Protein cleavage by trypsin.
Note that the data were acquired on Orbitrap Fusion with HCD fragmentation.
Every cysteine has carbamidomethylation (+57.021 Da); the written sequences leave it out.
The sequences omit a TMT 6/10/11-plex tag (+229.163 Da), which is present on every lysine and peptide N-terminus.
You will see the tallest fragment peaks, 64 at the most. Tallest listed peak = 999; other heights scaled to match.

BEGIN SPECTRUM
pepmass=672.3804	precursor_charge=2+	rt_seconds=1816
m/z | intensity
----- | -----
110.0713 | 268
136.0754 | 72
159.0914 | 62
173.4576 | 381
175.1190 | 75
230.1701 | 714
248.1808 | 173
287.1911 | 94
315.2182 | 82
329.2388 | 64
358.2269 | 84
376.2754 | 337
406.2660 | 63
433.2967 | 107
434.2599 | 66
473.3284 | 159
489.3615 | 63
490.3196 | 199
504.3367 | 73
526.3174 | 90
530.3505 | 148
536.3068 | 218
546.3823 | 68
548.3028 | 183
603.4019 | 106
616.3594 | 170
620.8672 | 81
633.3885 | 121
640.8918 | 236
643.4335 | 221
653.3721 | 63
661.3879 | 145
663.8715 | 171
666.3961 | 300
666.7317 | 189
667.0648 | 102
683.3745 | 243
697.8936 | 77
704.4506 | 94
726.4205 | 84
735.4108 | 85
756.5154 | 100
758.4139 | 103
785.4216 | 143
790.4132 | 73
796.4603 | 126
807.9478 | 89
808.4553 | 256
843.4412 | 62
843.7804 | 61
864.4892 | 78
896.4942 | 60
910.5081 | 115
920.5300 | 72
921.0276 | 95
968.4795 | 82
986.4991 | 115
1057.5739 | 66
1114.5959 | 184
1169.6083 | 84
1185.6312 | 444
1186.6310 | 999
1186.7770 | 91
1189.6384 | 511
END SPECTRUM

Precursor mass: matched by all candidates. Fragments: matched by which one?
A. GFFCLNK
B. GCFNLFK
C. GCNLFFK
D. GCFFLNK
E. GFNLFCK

Pick E, GFNLFCK.

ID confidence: confident
Peak assignments: 230.1701 [tag ion]; 287.1911 [b1]; 376.2754 [y1]; 406.2660 [a2]; 434.2599 [b2]; 536.3068 [y2]; 548.3028 [b3]; 633.3885 [a4]; 661.3879 [b4]; 663.8715 [p-NH3^2]; 683.3745 [y3]; 796.4603 [y4]; 808.4553 [b5]; 910.5081 [y5]; 968.4795 [b6]; 1057.5739 [y6]